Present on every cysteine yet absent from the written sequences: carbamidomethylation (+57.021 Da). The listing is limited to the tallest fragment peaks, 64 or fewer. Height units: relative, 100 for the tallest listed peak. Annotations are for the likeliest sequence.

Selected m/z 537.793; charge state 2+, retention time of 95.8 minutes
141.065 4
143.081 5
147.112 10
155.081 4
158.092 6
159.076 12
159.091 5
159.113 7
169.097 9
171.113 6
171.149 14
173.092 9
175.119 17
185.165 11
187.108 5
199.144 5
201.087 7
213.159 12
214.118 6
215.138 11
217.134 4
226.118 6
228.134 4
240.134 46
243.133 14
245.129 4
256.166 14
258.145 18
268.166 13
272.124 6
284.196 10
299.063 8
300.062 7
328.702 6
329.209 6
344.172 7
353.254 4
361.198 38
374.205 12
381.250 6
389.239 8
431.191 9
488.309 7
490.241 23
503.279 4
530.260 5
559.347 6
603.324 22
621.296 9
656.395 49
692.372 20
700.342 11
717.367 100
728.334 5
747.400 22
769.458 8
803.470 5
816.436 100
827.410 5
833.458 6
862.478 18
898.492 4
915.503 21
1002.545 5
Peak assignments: y6 at 656.40, y2-H2O at 258.15, y1 at 147.11, a2 at 173.09, y3 at 389.24, b2 at 201.09, y4 at 488.31, b3 at 272.12, y6++ at 328.70, y5 at 559.35, y7 at 803.47
Possible sequences:
1. EAAFPAVLEK 90%
PTMs: none
Formula: C50H79N11O15
Calculated monoisotopic mass: 1073.5757 Da
Share of listed intensity explained: 15%
Cleavages seen: 7 of 9
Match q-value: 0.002
Protein's organism: Bdellovibrio bacteriovorus
Order not shown by the fragments: E1-A2, L8-E9
Looks chimeric with: ASVVNIEWR/2 at m/z 537.29, with b2 at 159.08, y1 at 175.12, y2 at 361.20, y3 at 490.24, y4 at 603.32, y5 at 717.37, y6 at 816.44, y7 at 915.50

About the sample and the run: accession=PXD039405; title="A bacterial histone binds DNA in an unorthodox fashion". For digestion, trypsin was used. Tandem mass spectra were obtained by HCD.